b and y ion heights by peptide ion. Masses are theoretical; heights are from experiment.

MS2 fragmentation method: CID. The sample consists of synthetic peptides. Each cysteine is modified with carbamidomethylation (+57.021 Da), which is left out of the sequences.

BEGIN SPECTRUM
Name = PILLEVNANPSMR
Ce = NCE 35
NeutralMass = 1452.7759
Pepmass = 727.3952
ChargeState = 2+
211.14 [6] b2; 306.16 [3] y2; 324.23 [35] b3; 338.17 [8] y6^2+;
393.19 [9] y3; 395.19 [1] y7^2+; 437.31 [19] b4; 490.24 [100] y4;
509.24 [3] y9^2+; 566.35 [45] b5; 604.29 [61] y5; 622.33 [15] y11^2+;
665.42 [54] b6; 675.32 [44] y6; 779.47 [15] b7; 789.37 [90] y7;
850.50 [25] b8; 888.44 [78] y8; 964.55 [43] b9; 1017.48 [74] y9;
1061.60 [4] b10; 1130.56 [41] y10; 1148.63 [3] b11; 1243.65 [37] y11;
1279.67 [6] b12; 1356.73 [1] y12
END SPECTRUM

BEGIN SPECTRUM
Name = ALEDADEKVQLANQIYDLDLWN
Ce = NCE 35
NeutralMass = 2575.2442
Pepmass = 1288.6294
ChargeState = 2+
429.20 [4] b4; 432.22 [5] y3; 500.24 [7] b5; 547.25 [7] y4;
615.26 [12] b6; 642.33 [3] b12^2+; 660.34 [7] y5; 699.35 [2] b13^2+;
744.30 [19] b7; 763.38 [4] b14^2+; 775.36 [11] y6; 819.92 [5] b15^2+;
872.40 [18] b8; 901.45 [6] b16^2+; 938.43 [35] y7; 958.97 [14] b17^2+;
971.47 [77] b9; 981.50 [10] y16^2+; 1039.02 [4] y17^2+; 1051.51 [18] y8;
1073.02 [14] b19^2+; 1099.53 [75] b10; 1132.05 [39] y19^2+; 1179.57 [15] y9;
1212.61 [100] b11; 1253.11 [11] y21^2+; 1283.65 [1] b12; 1293.61 [2] y10;
1364.65 [29] y11; 1397.69 [28] b13; 1477.73 [23] y12; 1525.75 [27] b14;
1605.79 [24] y13; 1638.83 [59] b15; 1704.86 [9] y14; 1801.90 [34] b16;
1832.95 [8] y15; 1916.92 [15] b17; 1962.00 [5] y16
END SPECTRUM

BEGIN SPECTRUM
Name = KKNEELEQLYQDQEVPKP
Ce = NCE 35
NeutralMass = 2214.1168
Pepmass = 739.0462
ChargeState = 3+
244.17 [3] y2; 250.65 [1] b4^2+; 257.20 [1] b2; 285.17 [2] y5^2+;
315.17 [2] b5^2+; 341.22 [14] y3; 349.20 [2] y6^2+; 371.24 [3] b3;
436.23 [2] b7^2+; 440.29 [4] y4; 500.26 [6] b8^2+; 500.28 [6] b4;
552.27 [7] y9^2+; 556.80 [8] b9^2+; 569.33 [5] y5; 629.33 [12] b5;
638.33 [14] b10^2+; 672.84 [20] y11^2+; 697.39 [15] y6; 702.36 [28] b11^2+;
742.41 [1] b6; 759.88 [7] b12^2+; 812.41 [12] y7; 823.90 [13] b13^2+;
858.43 [6] y14^2+; 871.45 [7] b7; 888.43 [21] b14^2+; 922.95 [6] y15^2+;
937.96 [100] b15^2+; 940.47 [18] y8; 979.97 [8] y16^2+; 986.49 [12] b16^2+;
999.51 [5] b8; 1044.02 [9] y17^2+; 1050.53 [26] b17^2+; 1103.54 [7] y9;
1112.59 [3] b9; 1216.62 [2] y10; 1275.66 [2] b10; 1344.68 [1] y11;
1403.72 [1] b11; 1518.74 [1] b12; 1874.91 [1] b15
END SPECTRUM

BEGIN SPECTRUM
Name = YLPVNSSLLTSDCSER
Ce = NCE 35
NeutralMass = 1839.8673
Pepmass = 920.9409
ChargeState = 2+
277.15 [1] b2; 304.16 [1] y2; 374.21 [1] b3; 391.19 [1] y3;
473.28 [1] b4; 484.21 [1] y8^2+; 540.75 [1] y9^2+; 551.22 [4] y4;
584.27 [1] y10^2+; 587.32 [1] b5; 627.79 [1] y11^2+; 666.25 [5] y5;
674.35 [1] b6; 684.81 [1] y12^2+; 753.28 [12] y6; 761.38 [1] b7;
782.87 [100] y14^2+; 839.41 [1] y15^2+; 854.33 [18] y7; 874.47 [4] b8;
967.41 [12] y8; 987.55 [5] b9; 1080.50 [5] y9; 1088.60 [3] b10;
1167.53 [6] y10; 1175.63 [1] b11; 1254.56 [6] y11; 1290.66 [1] b12;
1368.61 [7] y12; 1450.69 [1] b13; 1467.67 [1] y13; 1537.72 [1] b14;
1564.73 [7] y14; 1666.76 [1] b15
END SPECTRUM

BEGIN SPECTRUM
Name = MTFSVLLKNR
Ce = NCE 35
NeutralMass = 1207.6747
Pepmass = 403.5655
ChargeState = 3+
145.08 [1] y2^2+; 175.12 [1] y1; 209.13 [1] y3^2+; 233.10 [10] b2;
265.67 [1] y4^2+; 289.16 [1] y2; 322.22 [1] y5^2+; 371.75 [1] y6^2+;
380.16 [1] b3; 415.27 [5] y7^2+; 417.26 [1] y3; 460.77 [1] b8^2+;
467.20 [1] b4; 488.80 [100] y8^2+; 517.79 [1] b9^2+; 530.34 [4] y4;
539.32 [61] y9^2+; 566.26 [1] b5; 643.42 [1] y5; 679.35 [1] b6;
742.49 [1] y6; 792.43 [1] b7; 829.53 [1] y7; 920.53 [1] b8
END SPECTRUM

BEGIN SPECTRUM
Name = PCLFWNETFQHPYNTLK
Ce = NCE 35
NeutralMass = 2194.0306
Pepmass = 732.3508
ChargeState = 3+
238.15 [1] y4^2+; 258.09 [36] b2; 260.20 [4] y2; 361.24 [5] y3;
368.21 [2] y6^2+; 371.17 [35] b3; 436.73 [10] y7^2+; 475.29 [7] y4;
500.76 [2] y8^2+; 518.24 [26] b4; 574.30 [11] y9^2+; 624.82 [39] y10^2+;
638.35 [9] y5; 689.34 [10] y11^2+; 704.32 [18] b5; 735.40 [38] y6;
746.36 [27] y12^2+; 779.35 [1] b12^2+; 818.37 [7] b6; 860.88 [3] b13^2+;
872.46 [42] y7; 917.90 [6] b14^2+; 947.41 [18] b7; 968.43 [16] b15^2+;
1000.52 [14] y8; 1024.97 [12] b16^2+; 1048.46 [8] b8; 1049.50 [100] y16^2+;
1147.59 [12] y9; 1195.52 [2] b9; 1248.64 [8] y10; 1323.58 [10] b10;
1377.68 [2] y11; 1460.64 [2] b11; 1491.72 [3] y12; 1677.80 [1] y13;
1720.76 [1] b13; 1824.87 [1] y14; 1834.80 [1] b14; 1937.95 [1] y15
END SPECTRUM

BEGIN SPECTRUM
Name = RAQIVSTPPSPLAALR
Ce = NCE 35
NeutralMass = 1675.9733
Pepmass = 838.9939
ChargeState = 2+
288.20 [2] y2; 356.20 [4] b3; 359.24 [2] y3; 427.25 [1] b8^2+;
430.28 [3] y4; 461.28 [4] y9^2+; 469.29 [8] b4; 475.77 [1] b9^2+;
511.80 [2] y10^2+; 519.29 [2] b10^2+; 543.36 [3] y5; 555.32 [1] y11^2+;
567.82 [5] b11^2+; 568.36 [19] b5; 624.36 [12] b12^2+; 640.41 [11] y6;
655.39 [17] b6; 659.88 [12] b13^2+; 661.40 [3] y13^2+; 695.40 [17] b14^2+;
725.42 [11] y14^2+; 727.45 [3] y7; 756.44 [61] b7; 760.94 [4] y15^2+;
824.50 [45] y8; 853.49 [1] b8; 921.55 [100] y9; 950.54 [2] b9;
1022.60 [19] y10; 1037.57 [35] b10; 1109.63 [35] y11; 1134.63 [3] b11;
1208.70 [27] y12; 1247.71 [12] b12; 1318.75 [16] b13; 1321.78 [13] y13;
1389.78 [15] b14; 1449.84 [10] y14; 1502.87 [38] b15; 1520.88 [23] y15
END SPECTRUM

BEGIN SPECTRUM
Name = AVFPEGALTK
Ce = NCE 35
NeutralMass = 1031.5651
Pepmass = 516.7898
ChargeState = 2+
147.11 [1] y1; 171.11 [6] b2; 245.16 [2] y5^2+; 248.16 [1] y2;
309.68 [1] y6^2+; 318.18 [14] b3; 358.20 [7] y7^2+; 361.24 [1] y3;
415.23 [1] b4; 431.74 [100] y8^2+; 481.27 [1] y9^2+; 489.30 [7] y5;
544.28 [1] b5; 601.30 [1] b6; 618.35 [1] y6; 672.34 [1] b7;
715.40 [50] y7; 785.42 [1] b8; 862.47 [22] y8; 886.47 [1] b9;
961.54 [1] y9
END SPECTRUM

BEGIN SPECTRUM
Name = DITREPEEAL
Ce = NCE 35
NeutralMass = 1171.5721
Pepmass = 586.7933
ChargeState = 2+
203.14 [5] y2; 229.12 [2] b2; 330.17 [1] b3; 332.18 [2] y3;
421.21 [1] b7^2+; 422.21 [1] y7^2+; 461.22 [1] y4; 472.74 [6] y8^2+;
486.27 [16] b4; 521.25 [100] b9^2+; 529.28 [4] y9^2+; 558.28 [13] y5;
615.31 [13] b5; 687.32 [5] y6; 712.36 [1] b6; 841.41 [6] b7;
843.42 [3] y7; 944.47 [9] y8; 970.45 [18] b8; 1041.48 [9] b9
END SPECTRUM

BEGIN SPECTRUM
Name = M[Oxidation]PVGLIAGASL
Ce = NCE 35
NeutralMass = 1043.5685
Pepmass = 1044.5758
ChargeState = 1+
344.16 [3] b3; 347.19 [1] y4; 401.19 [1] b4; 418.23 [4] y5;
514.27 [11] b5; 531.31 [5] y6; 627.35 [35] b6; 644.40 [3] y7;
698.39 [35] b7; 701.42 [17] y8; 755.41 [19] b8; 800.49 [16] y9;
826.45 [100] b9; 897.54 [2] y10; 913.48 [64] b10
END SPECTRUM

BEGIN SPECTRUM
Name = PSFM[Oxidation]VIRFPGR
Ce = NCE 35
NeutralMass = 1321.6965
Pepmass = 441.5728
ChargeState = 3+
165.10 [1] y3^2+; 175.12 [2] y1; 185.09 [8] b2; 232.14 [1] y2;
238.63 [1] y4^2+; 316.68 [2] y5^2+; 329.19 [5] y3; 332.16 [1] b3;
373.23 [3] y6^2+; 424.23 [25] b7^2+; 476.26 [2] y4; 479.20 [3] b4;
496.28 [7] y8^2+; 497.76 [3] b8^2+; 546.29 [1] b9^2+; 569.81 [60] y9^2+;
574.80 [3] b10^2+; 578.26 [2] b5; 613.33 [100] y10^2+; 632.36 [1] y5;
691.35 [1] b6; 745.45 [1] y6; 844.52 [1] y7; 847.45 [1] b7;
994.52 [1] b8
END SPECTRUM

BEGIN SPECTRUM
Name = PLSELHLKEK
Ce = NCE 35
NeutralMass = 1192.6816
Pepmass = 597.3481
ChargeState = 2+
211.14 [16] b2; 276.16 [16] y2; 298.18 [8] b3; 339.18 [1] b6^2+;
384.24 [3] y6^2+; 395.73 [1] b7^2+; 404.25 [19] y3; 427.22 [14] b4;
448.76 [1] y7^2+; 459.77 [4] b8^2+; 492.28 [52] y8^2+; 517.33 [26] y4;
524.30 [14] b9^2+; 540.30 [19] b5; 548.82 [31] y9^2+; 654.39 [43] y5;
677.36 [27] b6; 767.48 [30] y6; 790.45 [37] b7; 896.52 [13] y7;
918.54 [28] b8; 983.55 [100] y8; 1047.58 [17] b9; 1096.64 [7] y9
END SPECTRUM